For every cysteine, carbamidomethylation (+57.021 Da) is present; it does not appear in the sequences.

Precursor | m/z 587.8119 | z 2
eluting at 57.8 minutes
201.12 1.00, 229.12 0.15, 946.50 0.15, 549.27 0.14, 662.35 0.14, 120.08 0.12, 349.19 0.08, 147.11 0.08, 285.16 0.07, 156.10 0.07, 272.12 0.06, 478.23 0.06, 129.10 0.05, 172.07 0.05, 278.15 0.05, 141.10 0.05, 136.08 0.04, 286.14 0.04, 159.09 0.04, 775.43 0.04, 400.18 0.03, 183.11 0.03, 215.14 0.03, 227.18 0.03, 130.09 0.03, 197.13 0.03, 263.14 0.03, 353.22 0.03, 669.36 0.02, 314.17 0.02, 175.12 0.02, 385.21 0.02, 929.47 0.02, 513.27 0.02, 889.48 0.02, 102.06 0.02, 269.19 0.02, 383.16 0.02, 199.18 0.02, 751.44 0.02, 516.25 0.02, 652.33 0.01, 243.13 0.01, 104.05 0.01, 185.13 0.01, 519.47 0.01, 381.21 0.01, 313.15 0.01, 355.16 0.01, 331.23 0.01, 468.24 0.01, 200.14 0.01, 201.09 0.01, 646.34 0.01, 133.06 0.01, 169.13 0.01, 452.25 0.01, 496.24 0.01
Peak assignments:
* 147.11 = y1
* 278.15 = y2
* 349.19 = y3
* 478.23 = y4
* 549.27 = y5
* 662.35 = y6
* 775.43 = y7
* 889.48 = y8
* 946.50 = y9
* 229.12 = b2
* 286.14 = b3
* 400.18 = b4
* 513.27 = b5
* 129.10 = y1-H2O
* 130.09 = y1-NH3
* 929.47 = y9-NH3
* 383.16 = b4-NH3
* 496.24 = b5-NH3
* 201.12 = a2
* 172.07 = int. GN
* 185.13 = int. IA
* 199.18 = int. LI-CO
* 201.09 = int. AE
* 227.18 = int. LI
* 272.12 = int. AEA
* 285.16 = int. IGN
* 314.17 = int. IAE
* 385.21 = int. IAEA
* 102.06 = immonium E
* 104.05 = immonium M
Top hit: DIGNLIAEAMK
Posterior probability: 0.99
Other contenders: none in contention
Modified residues: none; Chemical formula: C50H87N13O17S; Theoretical neutral mass: 1173.6064 Da; Matched intensity: 77%; Bonds covered: 9 of 10; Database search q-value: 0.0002; Observed mass: 1173.609 Da; Residues whose order the peaks leave open: D1-I2

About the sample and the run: Source species: Macrostomum lignano. Sample conditions: strain: DV1; material: tail tissue; extract: deglycosylated. The enzyme used for digestion was trypsin. Setup: Q Exactive, HCD.